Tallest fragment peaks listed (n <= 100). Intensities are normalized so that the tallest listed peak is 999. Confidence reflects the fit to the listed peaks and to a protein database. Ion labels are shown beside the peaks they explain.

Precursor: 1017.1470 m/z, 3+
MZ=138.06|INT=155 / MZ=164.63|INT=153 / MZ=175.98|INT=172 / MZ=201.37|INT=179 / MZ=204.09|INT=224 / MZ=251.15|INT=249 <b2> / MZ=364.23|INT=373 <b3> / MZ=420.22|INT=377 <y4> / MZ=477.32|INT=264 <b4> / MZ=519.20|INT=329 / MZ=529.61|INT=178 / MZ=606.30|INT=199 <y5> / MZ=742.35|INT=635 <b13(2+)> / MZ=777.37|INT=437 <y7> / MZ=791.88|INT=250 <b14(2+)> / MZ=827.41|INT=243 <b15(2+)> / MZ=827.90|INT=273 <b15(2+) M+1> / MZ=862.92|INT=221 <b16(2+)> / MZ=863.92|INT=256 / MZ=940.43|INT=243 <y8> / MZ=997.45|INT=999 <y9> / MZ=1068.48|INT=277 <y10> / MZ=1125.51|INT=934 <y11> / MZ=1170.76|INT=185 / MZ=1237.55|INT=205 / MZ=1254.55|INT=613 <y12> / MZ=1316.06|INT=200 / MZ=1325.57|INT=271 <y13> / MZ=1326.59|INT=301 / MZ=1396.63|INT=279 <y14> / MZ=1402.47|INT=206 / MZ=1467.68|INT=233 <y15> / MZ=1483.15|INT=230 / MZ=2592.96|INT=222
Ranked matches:
  IHLLPSM(ox)NPDGYEVAAAEGAGYNGWTSGR | 99%
Molecular formula: C133H197N37O44S
Calculated mass: 3048.4036 Da
Precursor mass error: +5.1 ppm
Backbone bonds with an ion: 15 of 28
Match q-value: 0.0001
Protein: Carboxypeptidase Z (Cpz, Q8R4V4)
Measured neutral mass: 3048.419 Da
Order not fixed by the main ion series: I1-H2, P5-E13, N23-G24, T26-R29

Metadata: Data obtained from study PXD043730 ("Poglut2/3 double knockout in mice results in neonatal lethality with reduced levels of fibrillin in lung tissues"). Sample origin: Mus musculus. enzyme=trypsin. How were the spectra acquired? On Q Exactive, using HCD.